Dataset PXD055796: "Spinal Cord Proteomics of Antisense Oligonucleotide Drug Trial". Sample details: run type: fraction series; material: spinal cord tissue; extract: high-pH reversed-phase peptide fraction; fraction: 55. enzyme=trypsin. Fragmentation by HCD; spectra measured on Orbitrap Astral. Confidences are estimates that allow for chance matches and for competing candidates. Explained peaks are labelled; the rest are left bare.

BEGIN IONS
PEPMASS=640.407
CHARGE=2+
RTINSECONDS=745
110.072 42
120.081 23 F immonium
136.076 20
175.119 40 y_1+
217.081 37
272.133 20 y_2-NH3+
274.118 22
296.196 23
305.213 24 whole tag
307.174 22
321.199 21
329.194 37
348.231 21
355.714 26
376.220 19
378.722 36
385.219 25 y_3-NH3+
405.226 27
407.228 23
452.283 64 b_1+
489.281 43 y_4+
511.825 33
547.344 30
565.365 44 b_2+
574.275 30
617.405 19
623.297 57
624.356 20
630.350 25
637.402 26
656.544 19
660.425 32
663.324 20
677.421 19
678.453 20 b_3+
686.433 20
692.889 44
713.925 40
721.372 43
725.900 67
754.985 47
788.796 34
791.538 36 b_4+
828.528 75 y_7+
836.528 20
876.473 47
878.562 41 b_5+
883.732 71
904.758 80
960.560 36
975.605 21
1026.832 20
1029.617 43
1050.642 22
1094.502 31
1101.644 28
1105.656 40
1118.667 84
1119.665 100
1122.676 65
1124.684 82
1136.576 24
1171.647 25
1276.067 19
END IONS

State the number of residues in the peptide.
A total of 8 residues.

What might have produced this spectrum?
  [+304.2071]-FLLLSINR (0.99)

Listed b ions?
b1, b2, b3, b4 and b5.

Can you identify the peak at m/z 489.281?
mz=489.281; ion=y_4+; description=the last 4 residues (SINR), charge 1+

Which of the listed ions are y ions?
y1, y4 and y7.

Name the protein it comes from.
Alpha-1,3/1,6-mannosyltransferase ALG2 (ALG2, Q9H553), residues 226 to 233.